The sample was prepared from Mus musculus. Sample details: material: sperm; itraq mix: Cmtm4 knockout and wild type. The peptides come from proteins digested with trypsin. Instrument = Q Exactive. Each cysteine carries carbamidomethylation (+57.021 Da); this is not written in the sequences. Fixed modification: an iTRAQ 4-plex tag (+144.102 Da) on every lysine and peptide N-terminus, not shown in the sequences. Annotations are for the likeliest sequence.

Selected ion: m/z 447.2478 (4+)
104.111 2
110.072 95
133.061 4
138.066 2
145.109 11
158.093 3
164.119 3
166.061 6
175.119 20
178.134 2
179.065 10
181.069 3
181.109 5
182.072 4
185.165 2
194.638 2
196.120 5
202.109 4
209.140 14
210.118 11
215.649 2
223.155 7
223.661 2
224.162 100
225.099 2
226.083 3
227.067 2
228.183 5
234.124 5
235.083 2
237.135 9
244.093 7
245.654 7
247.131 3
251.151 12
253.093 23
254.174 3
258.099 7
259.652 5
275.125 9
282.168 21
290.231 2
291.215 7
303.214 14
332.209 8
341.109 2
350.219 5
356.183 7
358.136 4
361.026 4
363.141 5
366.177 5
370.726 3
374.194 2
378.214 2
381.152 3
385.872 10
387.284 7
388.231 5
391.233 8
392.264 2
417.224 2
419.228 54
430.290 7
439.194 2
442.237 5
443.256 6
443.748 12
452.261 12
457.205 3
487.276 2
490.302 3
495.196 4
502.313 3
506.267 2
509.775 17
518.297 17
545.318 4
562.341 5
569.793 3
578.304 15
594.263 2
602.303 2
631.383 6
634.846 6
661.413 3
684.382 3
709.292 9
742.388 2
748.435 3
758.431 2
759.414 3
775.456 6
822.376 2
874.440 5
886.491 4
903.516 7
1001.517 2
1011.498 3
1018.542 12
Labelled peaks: 175.119 y1, 224.162 y2²⁺, 562.341 y3, 661.413 y4, 775.456 y5, 388.231 y5²⁺, 903.516 y6, 452.261 y6²⁺, 1018.542 y7, 509.775 y7²⁺, 578.304 y8²⁺, 385.872 y8³⁺, 634.846 y9²⁺, 684.382 y10²⁺, 282.168 b1, 419.228 b2, 210.118 b2²⁺, 518.297 b3, 259.652 b3²⁺, 631.383 b4, 442.237 b6²⁺, 506.267 b7²⁺, 158.093 y1-NH3, 430.290 y2-NH3, 215.649 y2-NH3²⁺, 545.318 y3-NH3, 758.431 y5-NH3, 886.491 y6-NH3, 443.256 y6-H2O²⁺, 443.748 y6-NH3²⁺, 1001.517 y7-NH3, 569.793 y8-NH3²⁺, 254.174 a1, 391.233 a2, 490.302 a3, 209.140 int HV-CO, 223.155 int LH-CO, 225.099 int HD-CO, 237.135 int HV, 244.093 int DQ, 251.151 int LH, 253.093 int HD, 350.219 int HVL, 358.136 int DQN, 366.177 int LHD, 381.152 int HDQ, 457.205 int DQNV, 487.276 int HVLH, 495.196 int HDQN, 110.072 imm(H), 145.109 tag ion
Peptide call: HHVLHDQNVDKR
P(correct): 0.99
Could also be: none
Modified residues: only the fixed ones; Formula: C71[13C]6H124N26[15N]2O21; Explained intensity: 75%; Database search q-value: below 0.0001; Taxon: Mus musculus; Observed mass: 1784.962 Da